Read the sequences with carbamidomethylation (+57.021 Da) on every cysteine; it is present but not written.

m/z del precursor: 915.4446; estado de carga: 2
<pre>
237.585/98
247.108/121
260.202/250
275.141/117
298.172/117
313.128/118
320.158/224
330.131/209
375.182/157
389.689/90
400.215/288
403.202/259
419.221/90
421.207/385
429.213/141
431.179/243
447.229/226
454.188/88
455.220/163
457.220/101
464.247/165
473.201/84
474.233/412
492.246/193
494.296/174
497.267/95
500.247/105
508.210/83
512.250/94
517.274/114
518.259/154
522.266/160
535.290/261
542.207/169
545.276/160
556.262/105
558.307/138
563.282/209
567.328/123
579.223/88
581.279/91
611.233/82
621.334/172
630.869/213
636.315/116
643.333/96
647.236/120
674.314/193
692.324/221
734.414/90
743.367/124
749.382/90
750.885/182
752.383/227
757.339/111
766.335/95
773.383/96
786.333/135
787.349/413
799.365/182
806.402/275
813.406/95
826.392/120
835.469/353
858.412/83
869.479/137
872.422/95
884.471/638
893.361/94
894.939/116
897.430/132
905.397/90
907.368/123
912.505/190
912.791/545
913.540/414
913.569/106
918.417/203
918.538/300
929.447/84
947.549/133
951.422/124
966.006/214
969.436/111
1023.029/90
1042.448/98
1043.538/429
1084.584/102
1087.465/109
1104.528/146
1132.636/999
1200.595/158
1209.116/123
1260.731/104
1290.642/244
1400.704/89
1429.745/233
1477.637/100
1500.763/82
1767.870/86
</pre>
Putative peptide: [+42.0106]-ASETENIKYEESFIK
Confidence in the match: 90%
Alternative assignments: none in contention
Mods: acetylation on the N-terminus
Formula: C81H124N18O30
Calculated mass: 1828.8731 Da
Precursor mass error: +0.9 ppm
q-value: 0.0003
Observed mass: 1828.875 Da
Residues the ladder does not order: A1-E3, E5-I7, K8-Y9, S12-F13, I14-K15
Assignments:
260.202,y2
494.296,y4
752.383,y6
1043.538,y8
1500.763,y12
750.885,y12++
330.131,b3
431.179,b4
787.349,b7
806.402,y13-H2O++
542.207,b5-H2O
897.430,b8-H2O

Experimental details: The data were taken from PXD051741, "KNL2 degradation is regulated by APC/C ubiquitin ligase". Sample source (organism): Arabidopsis thaliana. Sample details: extract: IgG bead affinity purification, in-gel tryptic digest. Proteins were digested with trypsin. Instrument | maXis.